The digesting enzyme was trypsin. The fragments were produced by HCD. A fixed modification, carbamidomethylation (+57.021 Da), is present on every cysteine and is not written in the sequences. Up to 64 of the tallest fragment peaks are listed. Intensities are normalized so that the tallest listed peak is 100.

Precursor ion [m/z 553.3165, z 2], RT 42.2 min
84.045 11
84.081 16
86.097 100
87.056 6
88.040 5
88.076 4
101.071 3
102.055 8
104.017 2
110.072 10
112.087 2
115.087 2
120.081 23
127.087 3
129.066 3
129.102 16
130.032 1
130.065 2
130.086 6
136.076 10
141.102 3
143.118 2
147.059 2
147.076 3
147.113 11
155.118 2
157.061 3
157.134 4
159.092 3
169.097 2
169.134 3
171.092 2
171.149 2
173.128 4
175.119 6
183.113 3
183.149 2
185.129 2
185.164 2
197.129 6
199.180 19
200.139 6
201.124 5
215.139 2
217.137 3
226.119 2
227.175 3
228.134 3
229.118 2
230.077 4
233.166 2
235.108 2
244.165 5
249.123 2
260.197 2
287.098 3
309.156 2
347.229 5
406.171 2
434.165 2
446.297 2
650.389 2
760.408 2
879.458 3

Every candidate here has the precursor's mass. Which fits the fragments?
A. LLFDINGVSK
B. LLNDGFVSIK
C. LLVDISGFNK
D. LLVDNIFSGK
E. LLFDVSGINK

B = LLNDGFVSIK.

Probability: 99%
Peak identities: y1+ (147.113); y2+ (260.197); y3+ (347.229); y4+ (446.297); y6+ (650.389); y8+ (879.458); b2+ (227.175); y1-H2O+ (129.102); y1-NH3+ (130.086); a2+ (199.180); SI-CO internal (173.128); SI-H2O internal (183.113); LN-CO internal (200.139); SI internal (201.124); LN internal (228.134); ND internal (230.077); NDG internal (287.098); NDGF internal (434.165); imm K-NH3 (84.081); imm L/I (86.097); imm N (87.056); imm D (88.040); imm F (120.081)